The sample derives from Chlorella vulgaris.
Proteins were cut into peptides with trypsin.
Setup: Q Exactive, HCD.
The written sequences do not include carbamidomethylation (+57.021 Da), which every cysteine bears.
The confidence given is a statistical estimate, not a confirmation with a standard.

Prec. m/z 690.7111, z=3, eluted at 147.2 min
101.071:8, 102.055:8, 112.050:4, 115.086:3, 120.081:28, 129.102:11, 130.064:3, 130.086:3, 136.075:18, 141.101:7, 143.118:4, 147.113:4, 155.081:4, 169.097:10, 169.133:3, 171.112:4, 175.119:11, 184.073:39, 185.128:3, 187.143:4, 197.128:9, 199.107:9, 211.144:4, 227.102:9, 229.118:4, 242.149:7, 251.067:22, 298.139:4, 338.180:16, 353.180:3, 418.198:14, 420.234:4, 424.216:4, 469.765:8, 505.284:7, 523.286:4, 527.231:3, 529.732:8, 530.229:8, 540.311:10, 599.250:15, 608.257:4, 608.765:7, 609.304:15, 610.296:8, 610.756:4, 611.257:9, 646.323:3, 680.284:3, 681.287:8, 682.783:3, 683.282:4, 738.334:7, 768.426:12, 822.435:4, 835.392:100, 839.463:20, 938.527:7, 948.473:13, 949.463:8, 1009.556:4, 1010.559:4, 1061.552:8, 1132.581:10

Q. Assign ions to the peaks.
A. y7+ at 835.392, b8+ at 839.463, Imm-Y at 136.075, y2+ at 338.180, y5+ at 609.304, y7++ at 418.198, y8+ at 948.473, b7+ at 768.426, y1+ at 175.119, b5+ at 540.311, y10+ at 1132.581, internal PE at 227.102, internal PE-CO at 199.107, y9+ at 1061.552, a1+ at 101.071, Imm-E at 102.055, b2+ at 242.149, b9+ at 938.527, y6+ at 738.334, b4-NH3+ at 424.216, b10+ M+1 at 1010.559, internal LD at 229.118, b10+ at 1009.556, b5-NH3+ at 523.286, internal AV-CO at 143.118, b8-NH3+ at 822.435, internal AV at 171.112, internal IP at 211.144, internal PEA at 298.139, b3-NH3+ at 353.180, internal AI at 185.128

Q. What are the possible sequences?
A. QLQAVLDAVAIIPEAAEYR
Confidence: very high, 99%
Not ruled out: none in contention

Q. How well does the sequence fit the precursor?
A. We calculate m/z 690.7125, so the error is -2.0 ppm.